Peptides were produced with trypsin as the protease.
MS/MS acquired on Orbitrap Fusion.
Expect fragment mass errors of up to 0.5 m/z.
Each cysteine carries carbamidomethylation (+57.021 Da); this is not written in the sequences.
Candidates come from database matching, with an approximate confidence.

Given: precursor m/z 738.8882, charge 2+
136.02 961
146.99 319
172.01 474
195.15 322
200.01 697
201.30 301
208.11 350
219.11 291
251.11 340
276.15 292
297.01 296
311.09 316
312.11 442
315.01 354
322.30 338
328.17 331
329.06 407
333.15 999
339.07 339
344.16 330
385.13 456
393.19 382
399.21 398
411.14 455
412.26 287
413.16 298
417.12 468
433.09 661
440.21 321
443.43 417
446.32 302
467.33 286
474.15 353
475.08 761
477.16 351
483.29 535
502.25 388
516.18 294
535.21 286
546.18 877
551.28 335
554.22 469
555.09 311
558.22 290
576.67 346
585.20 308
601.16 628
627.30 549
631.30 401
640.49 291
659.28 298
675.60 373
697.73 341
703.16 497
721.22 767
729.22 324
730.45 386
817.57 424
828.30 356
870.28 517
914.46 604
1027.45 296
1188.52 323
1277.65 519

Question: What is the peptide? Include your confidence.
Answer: QAEYAALVQAVADK
Est. probability: 0.99
Runners-up: none found

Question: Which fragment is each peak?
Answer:
136.02  immonium Y
146.99  y1+
172.01  a2+
200.01  b2+
311.09  b3-H2O+
312.11  b3-NH3+
329.06  b3+
333.15  y3+
413.16  y8-H2O++
474.15  b4-H2O+
535.21  a5+
546.18  b5-NH3+
631.30  y6+
914.46  y9+
1027.45  b10-H2O+
1277.65  y12+

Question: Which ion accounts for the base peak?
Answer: m/z 333.15 is assigned as y3+, that is, the last 3 residues (ADK), charge 1+.

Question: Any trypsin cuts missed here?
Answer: None.

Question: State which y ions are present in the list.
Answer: y1, y3, y6, y9 and y12.

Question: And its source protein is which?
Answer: Uncharacterized protein (Tery_0600, Q118N0), residues 155 to 168.